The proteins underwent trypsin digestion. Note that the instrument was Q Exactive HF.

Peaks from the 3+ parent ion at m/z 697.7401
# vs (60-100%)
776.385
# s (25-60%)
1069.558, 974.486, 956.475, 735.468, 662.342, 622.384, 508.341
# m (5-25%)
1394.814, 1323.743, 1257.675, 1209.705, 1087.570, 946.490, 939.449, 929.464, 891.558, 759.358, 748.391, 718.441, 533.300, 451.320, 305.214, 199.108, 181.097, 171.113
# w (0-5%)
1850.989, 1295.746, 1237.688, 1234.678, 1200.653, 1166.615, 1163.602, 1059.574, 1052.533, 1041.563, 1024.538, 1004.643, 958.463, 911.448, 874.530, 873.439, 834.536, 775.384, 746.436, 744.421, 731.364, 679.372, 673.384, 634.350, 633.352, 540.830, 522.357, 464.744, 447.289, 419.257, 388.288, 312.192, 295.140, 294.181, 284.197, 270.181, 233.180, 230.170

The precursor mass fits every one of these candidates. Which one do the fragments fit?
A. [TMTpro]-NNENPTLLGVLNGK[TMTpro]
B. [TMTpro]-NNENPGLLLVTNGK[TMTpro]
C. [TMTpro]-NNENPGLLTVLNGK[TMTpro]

Option A, [TMTpro]-NNENPTLLGVLNGK[TMTpro].

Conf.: 0.99
Fragment matches: 171.113: LG internal, 181.097: PT-18 internal, 199.108: PT internal, 270.181: LGV internal, 284.197: LLG internal, 294.181: PTL-18 internal, 305.214: whole tag, 312.192: PTL internal, 419.257: b1, 451.320: y1, 508.341: y2, 533.300: b2, 622.384: y3, 634.350: a3, 662.342: b3, 718.441: y4-17, 735.468: y4, 748.391: a4, 759.358: b4-17, 776.385: b4, 834.536: y5, 873.439: b5, 874.530: y6-17, 891.558: y6, 946.490: a6, 956.475: b6-18, 974.486: b6, 1004.643: y7, 1059.574: a7, 1069.558: b7-18, 1087.570: b7, 1200.653: b8, 1257.675: b9